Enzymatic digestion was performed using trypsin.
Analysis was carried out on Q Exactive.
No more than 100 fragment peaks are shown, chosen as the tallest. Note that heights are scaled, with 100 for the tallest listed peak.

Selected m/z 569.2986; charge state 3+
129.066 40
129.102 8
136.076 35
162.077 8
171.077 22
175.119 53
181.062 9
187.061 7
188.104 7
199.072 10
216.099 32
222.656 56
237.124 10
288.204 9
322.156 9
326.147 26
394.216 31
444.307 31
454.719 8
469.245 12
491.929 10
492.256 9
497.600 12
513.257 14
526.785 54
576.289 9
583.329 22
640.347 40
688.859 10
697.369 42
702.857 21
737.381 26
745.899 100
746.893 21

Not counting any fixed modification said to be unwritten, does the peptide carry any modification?
The answer is no.

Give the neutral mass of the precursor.
1704.874 Da, calculated as (m/z − 1.00728) × 3.

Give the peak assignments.
175.119	y1
444.307	y3
222.656	y3++
526.785	y8++
583.329	y9++
640.347	y10++
697.369	y11++
745.899	y12++
497.600	y12+++
216.099	b2
688.859	y11-NH3++
737.381	y12-NH3++
199.072	b2-NH3
188.104	a2
326.147	int(NPN)
576.289	int(PNNLH)

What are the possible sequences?
TNPNNLHNLEDIRR [99%]